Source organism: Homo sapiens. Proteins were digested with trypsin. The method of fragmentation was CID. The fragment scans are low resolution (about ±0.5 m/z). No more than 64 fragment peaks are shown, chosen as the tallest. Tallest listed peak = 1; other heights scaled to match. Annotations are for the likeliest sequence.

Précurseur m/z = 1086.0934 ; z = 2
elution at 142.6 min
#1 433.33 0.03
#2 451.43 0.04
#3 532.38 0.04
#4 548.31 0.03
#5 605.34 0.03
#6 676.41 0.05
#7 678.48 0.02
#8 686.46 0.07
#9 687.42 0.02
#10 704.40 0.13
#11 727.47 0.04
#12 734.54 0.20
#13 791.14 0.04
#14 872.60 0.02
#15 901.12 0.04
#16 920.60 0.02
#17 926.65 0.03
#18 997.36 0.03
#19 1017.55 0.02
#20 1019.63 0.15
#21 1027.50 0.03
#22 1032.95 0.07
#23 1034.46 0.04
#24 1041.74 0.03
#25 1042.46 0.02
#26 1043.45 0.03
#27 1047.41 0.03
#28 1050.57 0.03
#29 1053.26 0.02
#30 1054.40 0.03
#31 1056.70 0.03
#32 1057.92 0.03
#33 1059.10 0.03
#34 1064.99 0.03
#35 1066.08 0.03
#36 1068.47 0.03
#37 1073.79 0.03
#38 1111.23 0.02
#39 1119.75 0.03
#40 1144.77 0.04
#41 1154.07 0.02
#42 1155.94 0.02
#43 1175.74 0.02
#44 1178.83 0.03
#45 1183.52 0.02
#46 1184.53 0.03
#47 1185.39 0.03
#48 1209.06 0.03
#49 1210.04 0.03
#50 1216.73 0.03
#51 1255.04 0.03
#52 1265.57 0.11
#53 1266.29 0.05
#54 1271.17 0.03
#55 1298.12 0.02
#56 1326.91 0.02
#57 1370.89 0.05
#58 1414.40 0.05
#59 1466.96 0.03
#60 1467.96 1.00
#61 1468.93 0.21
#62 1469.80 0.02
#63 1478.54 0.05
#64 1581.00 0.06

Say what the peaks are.
451.43 y1 +K(tmtpro), 678.48 y3 +NI, 926.65 y5 +TF, 1073.79 y6 +F, 1144.77 y7 +A, 1370.89 y9 +PE, 1467.96 y10 +P, 734.54 y10^2, 1581.00 y11 +L, 791.14 y11^2, 872.60 y12^2 +Y, 704.40 b7, 1027.50 b10 +PPE, 433.33 y1-18, 1056.70 y6-17, 686.46 b7-18, 676.41 a7, 1468.93 y10 isotope

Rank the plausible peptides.
VGDGVYLPPEAFTFNIK(tmtpro)
Probability: 0.99

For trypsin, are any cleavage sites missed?
There are none.

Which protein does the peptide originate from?
DNA (cytosine-5)-methyltransferase 1 (DNMT1, P26358), residues 935 to 951.

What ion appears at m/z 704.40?
The annotation at m/z 704.40 is b7, which stands for the first 7 residues (VGDGVYL), charge 1+.

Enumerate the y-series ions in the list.
y1, y3, y5, y6, y7, y9, y10, y11 and y12.